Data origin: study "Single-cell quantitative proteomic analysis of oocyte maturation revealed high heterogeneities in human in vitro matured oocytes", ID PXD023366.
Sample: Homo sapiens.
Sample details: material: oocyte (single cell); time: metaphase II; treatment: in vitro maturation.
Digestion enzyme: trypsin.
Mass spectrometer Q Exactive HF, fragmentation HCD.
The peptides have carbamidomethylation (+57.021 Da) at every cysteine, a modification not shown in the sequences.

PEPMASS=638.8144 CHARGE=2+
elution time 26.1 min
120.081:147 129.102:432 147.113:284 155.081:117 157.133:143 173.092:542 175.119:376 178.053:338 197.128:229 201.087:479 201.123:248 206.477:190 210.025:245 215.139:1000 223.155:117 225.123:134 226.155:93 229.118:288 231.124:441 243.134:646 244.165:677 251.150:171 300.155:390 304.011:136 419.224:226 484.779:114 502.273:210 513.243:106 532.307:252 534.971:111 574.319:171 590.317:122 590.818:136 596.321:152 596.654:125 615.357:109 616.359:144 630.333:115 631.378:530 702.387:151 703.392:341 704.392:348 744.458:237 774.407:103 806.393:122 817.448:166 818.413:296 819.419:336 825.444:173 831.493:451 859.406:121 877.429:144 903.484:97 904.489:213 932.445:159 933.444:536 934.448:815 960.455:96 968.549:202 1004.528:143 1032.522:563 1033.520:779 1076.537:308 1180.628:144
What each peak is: 129.102 [y1-H2O], 147.113 [y1], 173.092 [a2], 201.087 [b2], 419.224 [y4], 532.307 [y5], 631.378 [y6], 817.448 [y7], 904.489 [y8], 1076.537 [y10]
First choice: AEGDSWVLNGTK - firm
PTMs: none
Formula: C55H85N15O20
Mass error: +3.7 ppm
Cleavages seen: 7 of 11
Source protein: Short-chain specific acyl-CoA dehydrogenase, mitochondrial (ACADS, P16219)
Stretches of unproven order: A1-E2, G3-D4, N9-T11
Another precursor seems to contribute: KHLEINPDHSIIETLR/3 at m/z 639.02, with 175.119 [y1], 744.458 [y6], 831.493 [y7], 968.549 [y8], 1180.628 [y10]